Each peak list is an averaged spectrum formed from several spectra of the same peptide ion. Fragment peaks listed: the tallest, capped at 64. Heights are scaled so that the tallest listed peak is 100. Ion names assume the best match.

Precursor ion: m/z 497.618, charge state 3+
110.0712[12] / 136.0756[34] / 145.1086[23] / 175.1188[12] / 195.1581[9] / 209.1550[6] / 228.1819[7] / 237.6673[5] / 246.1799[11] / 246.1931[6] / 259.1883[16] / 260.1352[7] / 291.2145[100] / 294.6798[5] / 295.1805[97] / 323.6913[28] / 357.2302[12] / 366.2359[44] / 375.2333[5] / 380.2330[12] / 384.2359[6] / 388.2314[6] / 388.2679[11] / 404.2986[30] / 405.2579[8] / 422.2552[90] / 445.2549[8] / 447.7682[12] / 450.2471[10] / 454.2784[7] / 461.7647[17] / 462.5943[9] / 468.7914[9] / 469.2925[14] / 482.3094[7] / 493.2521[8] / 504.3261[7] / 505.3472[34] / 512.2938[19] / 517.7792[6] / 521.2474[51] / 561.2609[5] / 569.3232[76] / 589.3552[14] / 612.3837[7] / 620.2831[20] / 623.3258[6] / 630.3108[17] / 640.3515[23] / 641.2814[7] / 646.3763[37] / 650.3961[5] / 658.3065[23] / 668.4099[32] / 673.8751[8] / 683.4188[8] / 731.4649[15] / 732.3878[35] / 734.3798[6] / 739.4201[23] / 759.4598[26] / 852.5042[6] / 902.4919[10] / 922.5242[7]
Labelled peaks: 291.2145 is y1, 422.2552 is y2, 569.3232 is y3, 732.3878 is y4, 902.4919 is y6, 209.1550 is b1(2+), 237.6673 is b2(2+), 589.3552 is b3, 295.1805 is b3(2+), 646.3763 is b4, 323.6913 is b4(2+), 759.4598 is b5, 380.2330 is b5(2+), 922.5242 is b6, 461.7647 is b6(2+), 731.4649 is a5, 136.0756 is Y immonium, 145.1086 is whole tag
Rank 1: [+144.1021]-K[+144.1021]GDGIYFMK[+144.1021]
ID confidence: 0.99
Close rivals: none in contention
Explained intensity: 51%
Order not fixed by the main ion series: none

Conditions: Sample species: Plasmodium falciparum. The technique used to fragment the peptides was HCD.